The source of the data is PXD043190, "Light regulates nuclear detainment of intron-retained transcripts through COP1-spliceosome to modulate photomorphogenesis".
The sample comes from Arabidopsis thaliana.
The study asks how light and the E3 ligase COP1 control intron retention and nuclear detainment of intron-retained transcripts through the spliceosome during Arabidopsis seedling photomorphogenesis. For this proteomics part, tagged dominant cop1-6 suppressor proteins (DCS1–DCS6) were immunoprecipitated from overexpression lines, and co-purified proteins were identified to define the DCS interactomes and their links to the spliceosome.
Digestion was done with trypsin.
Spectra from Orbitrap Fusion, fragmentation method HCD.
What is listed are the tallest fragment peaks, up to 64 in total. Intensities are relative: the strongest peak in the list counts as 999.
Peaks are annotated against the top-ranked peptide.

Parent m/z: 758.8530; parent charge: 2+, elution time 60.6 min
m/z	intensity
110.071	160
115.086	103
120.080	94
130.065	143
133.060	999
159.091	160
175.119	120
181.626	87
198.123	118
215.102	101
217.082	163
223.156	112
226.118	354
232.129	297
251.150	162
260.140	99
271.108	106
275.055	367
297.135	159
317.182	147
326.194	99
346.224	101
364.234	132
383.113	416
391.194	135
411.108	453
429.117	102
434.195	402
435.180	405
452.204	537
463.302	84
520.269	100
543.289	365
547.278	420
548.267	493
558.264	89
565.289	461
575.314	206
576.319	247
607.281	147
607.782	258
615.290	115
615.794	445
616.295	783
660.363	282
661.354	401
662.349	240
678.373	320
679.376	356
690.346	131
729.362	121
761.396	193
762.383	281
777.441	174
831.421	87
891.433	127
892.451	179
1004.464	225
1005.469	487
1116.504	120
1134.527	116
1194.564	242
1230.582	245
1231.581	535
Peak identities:
- imm(W), 159.091
- y1, 175.119
- a2, 260.140
- y3, 391.194
- y5, 575.314
- y11++, 615.290
- y6, 690.346
- y9, 1004.464
Best hit: WTPQNEADALSER, probability 0.90
Modifications: none | Monoisotopic mass: 1515.6954 Da | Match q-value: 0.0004 | Termini: one end was not made by the enzyme | Residues whose order the peaks leave open: W1-T2, P3-Q4, N5-A7, A9-L10, S11-E12